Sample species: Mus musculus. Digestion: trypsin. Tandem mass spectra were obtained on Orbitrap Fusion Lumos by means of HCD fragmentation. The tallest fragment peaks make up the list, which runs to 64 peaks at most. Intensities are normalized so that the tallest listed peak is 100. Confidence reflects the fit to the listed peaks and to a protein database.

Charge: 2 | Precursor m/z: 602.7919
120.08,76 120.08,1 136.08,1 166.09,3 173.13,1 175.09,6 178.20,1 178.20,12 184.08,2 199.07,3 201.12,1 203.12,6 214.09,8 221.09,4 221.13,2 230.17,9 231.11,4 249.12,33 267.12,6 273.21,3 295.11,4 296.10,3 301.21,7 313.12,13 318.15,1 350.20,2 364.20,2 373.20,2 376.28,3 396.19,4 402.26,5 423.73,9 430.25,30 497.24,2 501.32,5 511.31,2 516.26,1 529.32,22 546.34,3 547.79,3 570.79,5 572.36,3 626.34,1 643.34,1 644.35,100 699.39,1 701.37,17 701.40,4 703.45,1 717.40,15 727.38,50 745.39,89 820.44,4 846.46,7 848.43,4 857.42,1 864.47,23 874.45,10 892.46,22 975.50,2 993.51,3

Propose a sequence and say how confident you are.
- [+229.1629]-AEVDTFM[+15.9949]F (0.99)

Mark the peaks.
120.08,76[imm F] 120.08,1[unknown] 136.08,1[unknown] 166.09,3[y1] 173.13,1[unknown] 175.09,6[unknown] 178.20,1[unknown] 178.20,12[unknown] 184.08,2[unknown] 199.07,3[unknown] 201.12,1[unknown] 203.12,6[unknown] 214.09,8[unknown] 221.09,4[unknown] 221.13,2[unknown] 230.17,9[tag ion] 231.11,4[unknown] 249.12,33[y2-CH4SO] 267.12,6[unknown] 273.21,3[a1] 295.11,4[y2-H2O] 296.10,3[unknown] 301.21,7[b1] 313.12,13[y2] 318.15,1[unknown] 350.20,2[unknown] 364.20,2[unknown] 373.20,2[unknown] 376.28,3[unknown] 396.19,4[y3-CH4SO] 402.26,5[a2] 423.73,9[unknown] 430.25,30[b2] 497.24,2[y4-CH4SO] 501.32,5[a3] 511.31,2[b3-H2O] 516.26,1[unknown] 529.32,22[b3] 546.34,3[unknown] 547.79,3[unknown] 570.79,5[p-CH4SO++] 572.36,3[unknown] 626.34,1[b4-H2O] 643.34,1[unknown] 644.35,100[b4] 699.39,1[unknown] 701.37,17[unknown] 701.40,4[unknown] 703.45,1[unknown] 717.40,15[a5] 727.38,50[b5-H2O] 745.39,89[b5] 820.44,4[unknown] 846.46,7[unknown] 848.43,4[unknown] 857.42,1[unknown] 864.47,23[a6] 874.45,10[b6-H2O] 892.46,22[b6] 975.50,2[b7-CH4SO] 993.51,3[unknown]

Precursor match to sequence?
Compared with the calculated m/z (602.7915), the error amounts to +0.6 ppm.

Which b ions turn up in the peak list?
b1, b2, b3, b4, b5 and b6.

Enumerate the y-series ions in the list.
y1 and y2.